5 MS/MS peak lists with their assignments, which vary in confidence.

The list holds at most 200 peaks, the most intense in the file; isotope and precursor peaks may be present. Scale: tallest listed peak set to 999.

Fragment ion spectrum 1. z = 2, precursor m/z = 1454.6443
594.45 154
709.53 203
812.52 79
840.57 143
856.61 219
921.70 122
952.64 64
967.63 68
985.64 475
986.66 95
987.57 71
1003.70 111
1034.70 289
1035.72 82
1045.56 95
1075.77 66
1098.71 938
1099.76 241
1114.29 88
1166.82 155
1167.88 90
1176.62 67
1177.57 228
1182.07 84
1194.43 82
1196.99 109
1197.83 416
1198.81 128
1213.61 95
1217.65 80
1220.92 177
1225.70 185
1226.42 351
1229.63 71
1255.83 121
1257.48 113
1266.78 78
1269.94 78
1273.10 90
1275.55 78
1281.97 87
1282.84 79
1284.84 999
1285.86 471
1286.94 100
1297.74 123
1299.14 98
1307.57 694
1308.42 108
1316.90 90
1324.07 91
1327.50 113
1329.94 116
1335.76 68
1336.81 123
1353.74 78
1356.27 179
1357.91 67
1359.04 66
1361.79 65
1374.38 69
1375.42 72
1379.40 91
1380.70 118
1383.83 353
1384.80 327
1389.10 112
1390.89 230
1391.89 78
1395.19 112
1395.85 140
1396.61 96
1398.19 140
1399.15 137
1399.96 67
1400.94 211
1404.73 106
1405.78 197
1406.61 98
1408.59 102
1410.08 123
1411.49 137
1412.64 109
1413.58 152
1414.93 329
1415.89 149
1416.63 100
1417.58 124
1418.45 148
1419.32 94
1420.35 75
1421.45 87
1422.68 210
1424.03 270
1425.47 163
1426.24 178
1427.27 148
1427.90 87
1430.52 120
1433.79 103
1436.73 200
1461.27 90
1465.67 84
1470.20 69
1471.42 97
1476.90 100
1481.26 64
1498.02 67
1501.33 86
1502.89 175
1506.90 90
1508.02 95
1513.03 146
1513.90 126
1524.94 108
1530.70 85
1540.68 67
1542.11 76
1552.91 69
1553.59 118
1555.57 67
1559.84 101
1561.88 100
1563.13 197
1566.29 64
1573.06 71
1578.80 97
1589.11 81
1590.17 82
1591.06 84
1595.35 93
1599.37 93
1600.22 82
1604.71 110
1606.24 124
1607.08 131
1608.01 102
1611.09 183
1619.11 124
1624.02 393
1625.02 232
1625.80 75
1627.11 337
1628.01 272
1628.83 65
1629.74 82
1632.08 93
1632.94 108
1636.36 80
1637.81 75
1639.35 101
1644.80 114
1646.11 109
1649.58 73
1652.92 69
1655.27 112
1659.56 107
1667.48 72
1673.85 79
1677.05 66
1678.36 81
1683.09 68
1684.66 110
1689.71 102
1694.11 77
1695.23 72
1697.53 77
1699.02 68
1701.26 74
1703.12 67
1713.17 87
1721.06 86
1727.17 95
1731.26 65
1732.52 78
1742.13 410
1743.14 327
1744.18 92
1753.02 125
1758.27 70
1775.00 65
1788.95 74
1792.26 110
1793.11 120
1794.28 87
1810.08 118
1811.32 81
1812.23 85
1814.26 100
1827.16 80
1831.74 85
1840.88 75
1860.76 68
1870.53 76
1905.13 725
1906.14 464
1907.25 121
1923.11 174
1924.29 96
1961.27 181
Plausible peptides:
- FFYGPDIYYDNEVSVLEM(+15.99)DGQFDK as its M+1 isotope (very strong)
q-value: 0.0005
Residues the ladder does not order: Y3-I7, M18-K24
Annotated peaks: 594.45 = y5 or b5-H2O, 709.53 = y6 or b6-H2O, 840.57 = b7, 856.61 = y7, 967.63 = y8-H2O, 985.64 = y8, 986.66 = y8 iso1, 1003.70 = b8, 1098.71 = y9, 1099.76 = y9 iso1, 1166.82 = b9, 1167.88 = b9 iso1, 1197.83 = y10, 1198.81 = y10 iso1, 1266.78 = y11-H2O, 1284.84 = y11, 1285.86 = y11 iso1, 1307.57 = y22++, 1383.83 = y12, 1384.80 = y12 iso1, 1395.85 = b11, 1506.90 = b12-H2O, 1508.02 = b12-H2O iso1, 1513.03 = y13, 1513.90 = y13 iso1, 1524.94 = b12, 1624.02 = b13, 1625.02 = b13 iso1, 1627.11 = y14, 1628.01 = y14 iso1, 1742.13 = y15, 1743.14 = y15 iso1, 1810.08 = b15, 1905.13 = y16, 1906.14 = y16 iso1, 1923.11 = b16, 1924.29 = b16 iso1

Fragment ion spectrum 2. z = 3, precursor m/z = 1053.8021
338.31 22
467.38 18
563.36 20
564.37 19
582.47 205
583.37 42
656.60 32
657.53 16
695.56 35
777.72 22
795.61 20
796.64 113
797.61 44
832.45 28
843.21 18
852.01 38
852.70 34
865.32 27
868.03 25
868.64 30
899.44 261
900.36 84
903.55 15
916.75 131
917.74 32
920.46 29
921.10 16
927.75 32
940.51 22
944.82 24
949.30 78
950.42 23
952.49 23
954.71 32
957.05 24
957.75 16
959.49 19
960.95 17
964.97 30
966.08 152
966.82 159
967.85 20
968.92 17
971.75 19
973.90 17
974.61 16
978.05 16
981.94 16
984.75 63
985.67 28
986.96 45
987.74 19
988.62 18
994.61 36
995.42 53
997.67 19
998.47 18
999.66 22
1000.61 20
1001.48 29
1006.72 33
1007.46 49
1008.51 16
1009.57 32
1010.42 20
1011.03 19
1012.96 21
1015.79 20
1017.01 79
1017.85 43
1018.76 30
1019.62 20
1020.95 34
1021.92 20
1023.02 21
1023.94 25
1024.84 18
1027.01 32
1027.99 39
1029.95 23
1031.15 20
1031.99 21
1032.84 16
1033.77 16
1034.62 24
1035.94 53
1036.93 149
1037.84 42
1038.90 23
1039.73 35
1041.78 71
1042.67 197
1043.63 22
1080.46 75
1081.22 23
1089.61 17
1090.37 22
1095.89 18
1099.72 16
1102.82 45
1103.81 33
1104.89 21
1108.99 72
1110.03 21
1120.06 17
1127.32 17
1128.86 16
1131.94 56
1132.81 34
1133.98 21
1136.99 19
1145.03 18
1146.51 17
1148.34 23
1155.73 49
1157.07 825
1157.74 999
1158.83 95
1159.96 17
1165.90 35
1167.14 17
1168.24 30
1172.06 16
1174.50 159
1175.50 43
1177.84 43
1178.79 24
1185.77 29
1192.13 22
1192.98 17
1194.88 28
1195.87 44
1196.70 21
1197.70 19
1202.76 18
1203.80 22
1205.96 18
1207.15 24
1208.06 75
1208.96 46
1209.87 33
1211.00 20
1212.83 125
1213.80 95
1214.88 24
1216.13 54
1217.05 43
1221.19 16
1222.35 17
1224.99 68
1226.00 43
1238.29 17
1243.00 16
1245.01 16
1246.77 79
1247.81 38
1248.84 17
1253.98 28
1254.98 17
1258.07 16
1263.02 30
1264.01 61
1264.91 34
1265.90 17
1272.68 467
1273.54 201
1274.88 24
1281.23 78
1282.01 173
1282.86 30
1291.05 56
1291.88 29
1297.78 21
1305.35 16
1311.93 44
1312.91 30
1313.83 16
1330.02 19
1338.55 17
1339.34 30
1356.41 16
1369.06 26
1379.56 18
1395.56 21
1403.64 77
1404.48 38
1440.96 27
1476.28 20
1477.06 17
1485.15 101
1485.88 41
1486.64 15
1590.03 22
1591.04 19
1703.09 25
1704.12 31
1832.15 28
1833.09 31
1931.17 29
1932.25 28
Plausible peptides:
- WASFAGPGGWNDPDM(+15.99)LEVGNGGMTIDEYR as its M+1 isotope (weak)
Annotated peaks: 338.31 = y2, 582.47 = y4, 583.37 = y4 iso1, 695.56 = y5, 796.64 = y6, 797.61 = y6 iso1, 899.44 = y16-H2O++, 927.75 = y7, 966.82 = y8-H2O, 967.85 = y8-H2O iso1, 984.75 = y8, 985.67 = y8 iso1, 999.66 = b10-H2O, 1041.78 = y9, 1212.83 = y11, 1213.80 = y11 iso1, 1246.77 = b12, 1247.81 = b12 iso1, 1311.93 = y12, 1312.91 = y12 iso1

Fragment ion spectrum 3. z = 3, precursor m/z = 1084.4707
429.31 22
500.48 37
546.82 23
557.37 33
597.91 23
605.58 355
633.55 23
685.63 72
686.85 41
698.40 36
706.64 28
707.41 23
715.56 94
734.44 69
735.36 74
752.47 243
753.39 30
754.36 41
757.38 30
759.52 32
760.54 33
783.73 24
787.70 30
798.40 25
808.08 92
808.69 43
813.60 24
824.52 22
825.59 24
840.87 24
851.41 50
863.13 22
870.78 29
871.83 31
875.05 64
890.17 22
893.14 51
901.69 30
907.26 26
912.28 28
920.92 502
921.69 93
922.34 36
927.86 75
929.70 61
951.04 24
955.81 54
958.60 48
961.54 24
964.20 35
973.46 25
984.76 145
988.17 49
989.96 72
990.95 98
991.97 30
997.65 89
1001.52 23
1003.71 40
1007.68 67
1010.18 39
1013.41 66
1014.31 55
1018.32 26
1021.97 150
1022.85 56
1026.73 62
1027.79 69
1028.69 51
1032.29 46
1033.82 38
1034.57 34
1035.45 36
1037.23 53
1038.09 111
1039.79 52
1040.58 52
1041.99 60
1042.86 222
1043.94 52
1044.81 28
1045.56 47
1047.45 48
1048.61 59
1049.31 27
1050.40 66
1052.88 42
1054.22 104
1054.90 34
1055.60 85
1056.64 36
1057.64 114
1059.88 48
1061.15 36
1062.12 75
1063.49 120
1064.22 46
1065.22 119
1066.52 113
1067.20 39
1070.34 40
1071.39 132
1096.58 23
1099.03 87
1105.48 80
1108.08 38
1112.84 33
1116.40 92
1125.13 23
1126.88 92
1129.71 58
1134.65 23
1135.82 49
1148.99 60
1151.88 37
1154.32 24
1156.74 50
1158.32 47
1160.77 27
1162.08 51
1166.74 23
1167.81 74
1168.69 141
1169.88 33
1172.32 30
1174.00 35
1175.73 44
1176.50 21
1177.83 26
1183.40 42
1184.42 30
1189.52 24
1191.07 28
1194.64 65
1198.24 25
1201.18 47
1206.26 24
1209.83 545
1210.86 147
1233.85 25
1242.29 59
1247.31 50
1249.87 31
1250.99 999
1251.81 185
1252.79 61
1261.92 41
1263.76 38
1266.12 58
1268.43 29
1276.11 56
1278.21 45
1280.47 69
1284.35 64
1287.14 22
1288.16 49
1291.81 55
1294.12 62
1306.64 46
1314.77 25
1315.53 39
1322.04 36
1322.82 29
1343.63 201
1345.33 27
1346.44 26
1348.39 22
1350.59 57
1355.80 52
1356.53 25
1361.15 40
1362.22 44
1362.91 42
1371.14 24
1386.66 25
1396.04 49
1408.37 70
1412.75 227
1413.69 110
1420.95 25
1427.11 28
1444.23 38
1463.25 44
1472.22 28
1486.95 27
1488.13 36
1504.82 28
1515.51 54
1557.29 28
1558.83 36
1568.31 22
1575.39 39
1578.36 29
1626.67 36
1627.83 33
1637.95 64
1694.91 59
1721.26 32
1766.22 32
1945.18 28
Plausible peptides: unassigned

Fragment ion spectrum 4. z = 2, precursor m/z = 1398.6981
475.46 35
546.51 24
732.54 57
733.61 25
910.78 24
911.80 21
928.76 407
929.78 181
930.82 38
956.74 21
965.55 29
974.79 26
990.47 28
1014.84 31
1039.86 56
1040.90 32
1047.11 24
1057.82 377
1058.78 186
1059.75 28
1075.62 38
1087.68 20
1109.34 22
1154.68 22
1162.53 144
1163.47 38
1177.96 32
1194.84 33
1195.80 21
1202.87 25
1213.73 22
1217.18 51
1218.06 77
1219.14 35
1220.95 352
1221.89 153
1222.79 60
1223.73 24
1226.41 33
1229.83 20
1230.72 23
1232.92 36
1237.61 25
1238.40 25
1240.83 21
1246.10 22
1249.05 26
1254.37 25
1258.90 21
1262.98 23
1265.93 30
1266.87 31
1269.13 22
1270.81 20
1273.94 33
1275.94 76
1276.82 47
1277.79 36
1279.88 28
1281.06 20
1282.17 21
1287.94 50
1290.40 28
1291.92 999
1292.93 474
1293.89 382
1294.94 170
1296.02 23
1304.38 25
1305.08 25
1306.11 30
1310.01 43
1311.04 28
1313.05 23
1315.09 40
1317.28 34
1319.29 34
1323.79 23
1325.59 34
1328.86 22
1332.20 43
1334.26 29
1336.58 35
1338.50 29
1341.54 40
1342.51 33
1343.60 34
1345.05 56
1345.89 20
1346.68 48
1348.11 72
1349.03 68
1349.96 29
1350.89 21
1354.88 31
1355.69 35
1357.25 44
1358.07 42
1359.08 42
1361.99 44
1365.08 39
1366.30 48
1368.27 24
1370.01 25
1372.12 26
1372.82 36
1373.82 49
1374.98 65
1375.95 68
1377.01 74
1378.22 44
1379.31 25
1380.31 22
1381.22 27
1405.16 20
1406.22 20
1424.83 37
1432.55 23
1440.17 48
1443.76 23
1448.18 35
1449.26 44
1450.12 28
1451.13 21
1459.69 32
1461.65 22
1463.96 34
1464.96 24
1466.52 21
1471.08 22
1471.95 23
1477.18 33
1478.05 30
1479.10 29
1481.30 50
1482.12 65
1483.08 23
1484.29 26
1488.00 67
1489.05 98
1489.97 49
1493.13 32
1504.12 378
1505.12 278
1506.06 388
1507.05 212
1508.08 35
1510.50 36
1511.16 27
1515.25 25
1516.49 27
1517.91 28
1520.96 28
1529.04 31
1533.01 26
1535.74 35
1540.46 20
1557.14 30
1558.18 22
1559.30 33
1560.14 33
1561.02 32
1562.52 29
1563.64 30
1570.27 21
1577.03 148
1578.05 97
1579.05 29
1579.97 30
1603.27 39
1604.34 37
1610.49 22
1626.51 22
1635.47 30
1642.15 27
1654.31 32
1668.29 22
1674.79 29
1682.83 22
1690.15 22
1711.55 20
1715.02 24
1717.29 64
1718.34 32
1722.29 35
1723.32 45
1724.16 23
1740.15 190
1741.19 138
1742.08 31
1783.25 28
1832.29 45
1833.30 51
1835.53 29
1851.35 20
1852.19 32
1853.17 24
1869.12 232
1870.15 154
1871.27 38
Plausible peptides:
- AFAEAISGW(+31.99)DNVVIAYEPVWAIGTGK (very weak)
Annotated peaks: 475.46 = y5, 546.51 = y6, 910.78 = y9-H2O, 928.76 = y9, 929.78 = y9 iso1, 1039.86 = y10-H2O, 1040.90 = y10-H2O iso1, 1057.82 = y10, 1058.78 = y10 iso1, 1194.84 = b11, 1195.80 = b11 iso1, 1202.87 = y11-H2O, 1220.95 = y11, 1221.89 = y11 iso1, 1273.94 = y12-H2O, 1291.92 = y12, 1292.93 = y12 iso1, 1488.00 = b14-H2O, 1489.05 = b14-NH3, 1489.97 = b14-NH3 iso1, 1504.12 = y14, 1505.12 = y14 iso1, 1506.06 = b14, 1507.05 = b14 iso1, 1577.03 = b15, 1578.05 = b15 iso1, 1740.15 = b16, 1741.19 = b16 iso1, 1832.29 = y17, 1833.30 = y17 iso1, 1869.12 = b17, 1870.15 = b17 iso1

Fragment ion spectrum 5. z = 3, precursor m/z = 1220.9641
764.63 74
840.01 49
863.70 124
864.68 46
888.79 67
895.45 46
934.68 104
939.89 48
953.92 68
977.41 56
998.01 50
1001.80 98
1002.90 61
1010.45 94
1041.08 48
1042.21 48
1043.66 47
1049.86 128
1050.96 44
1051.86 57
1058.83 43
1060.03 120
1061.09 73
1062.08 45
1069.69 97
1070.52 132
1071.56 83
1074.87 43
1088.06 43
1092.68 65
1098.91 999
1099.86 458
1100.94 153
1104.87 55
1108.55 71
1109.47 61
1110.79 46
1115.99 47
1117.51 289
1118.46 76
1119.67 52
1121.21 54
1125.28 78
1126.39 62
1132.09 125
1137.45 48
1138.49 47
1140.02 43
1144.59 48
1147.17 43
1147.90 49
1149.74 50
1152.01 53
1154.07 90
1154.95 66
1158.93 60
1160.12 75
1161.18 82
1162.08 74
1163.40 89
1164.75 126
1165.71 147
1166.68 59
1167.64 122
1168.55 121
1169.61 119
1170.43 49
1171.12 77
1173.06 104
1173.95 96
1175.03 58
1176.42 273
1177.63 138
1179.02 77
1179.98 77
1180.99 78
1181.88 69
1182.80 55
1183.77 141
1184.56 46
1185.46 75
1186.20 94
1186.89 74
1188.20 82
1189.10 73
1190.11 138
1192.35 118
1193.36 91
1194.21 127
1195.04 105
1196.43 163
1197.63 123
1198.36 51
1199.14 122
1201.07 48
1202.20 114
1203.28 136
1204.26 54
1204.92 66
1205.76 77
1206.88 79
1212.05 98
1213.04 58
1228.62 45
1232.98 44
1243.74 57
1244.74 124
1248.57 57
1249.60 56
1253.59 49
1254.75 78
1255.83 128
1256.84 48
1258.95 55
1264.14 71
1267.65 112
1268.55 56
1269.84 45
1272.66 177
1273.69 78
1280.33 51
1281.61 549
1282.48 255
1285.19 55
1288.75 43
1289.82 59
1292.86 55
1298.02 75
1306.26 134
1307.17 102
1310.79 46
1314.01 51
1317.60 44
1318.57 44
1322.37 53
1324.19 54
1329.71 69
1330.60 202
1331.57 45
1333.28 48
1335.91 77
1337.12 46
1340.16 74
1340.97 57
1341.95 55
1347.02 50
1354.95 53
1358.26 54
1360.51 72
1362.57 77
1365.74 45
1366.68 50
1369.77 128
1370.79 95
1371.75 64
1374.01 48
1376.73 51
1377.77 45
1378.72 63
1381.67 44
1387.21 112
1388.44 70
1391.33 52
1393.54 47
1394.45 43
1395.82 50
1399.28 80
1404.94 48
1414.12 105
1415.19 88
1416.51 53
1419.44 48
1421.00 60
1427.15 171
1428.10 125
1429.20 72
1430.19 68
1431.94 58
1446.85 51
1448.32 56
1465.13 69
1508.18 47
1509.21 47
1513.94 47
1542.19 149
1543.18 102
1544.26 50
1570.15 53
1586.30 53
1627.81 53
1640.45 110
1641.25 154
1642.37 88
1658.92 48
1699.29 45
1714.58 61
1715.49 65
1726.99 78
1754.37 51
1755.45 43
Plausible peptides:
- HAGDLGNVVADDKGN(+0.98)VDEVIVDSQIPLSGVNSVIGR as its M+1 isotope (strong)
Residues the ladder does not order: H1-V8, G14-V19, S28-R36
Annotated peaks: 764.63 = b8, 863.70 = b9, 864.68 = b9 iso1, 888.79 = y9, 934.68 = b10, 1001.80 = y10, 1002.90 = y10 iso1, 1049.86 = b11, 1050.96 = b11 iso1, 1098.91 = y11, 1099.86 = y11 iso1, 1164.75 = b12, 1212.05 = y12, 1213.04 = y12 iso1, 1281.61 = b25++, 1292.86 = b13, 1330.60 = b26++, 1340.16 = y13, 1340.97 = y13 iso1, 1427.15 = y14, 1428.10 = y14 iso1, 1542.19 = y15, 1543.18 = y15 iso1, 1641.25 = y16, 1642.37 = y16 iso1, 1754.37 = y17, 1755.45 = y17 iso1

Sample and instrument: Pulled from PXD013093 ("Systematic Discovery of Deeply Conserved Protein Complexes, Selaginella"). Sample species: Selaginella moellendorffii. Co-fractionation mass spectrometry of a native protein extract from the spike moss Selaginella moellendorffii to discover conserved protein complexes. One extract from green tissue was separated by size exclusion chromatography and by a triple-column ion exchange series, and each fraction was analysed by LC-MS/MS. Proteins were digested with trypsin. Run on Orbitrap Fusion Lumos. Low-resolution MS/MS; allow 0.5 m/z on fragment masses.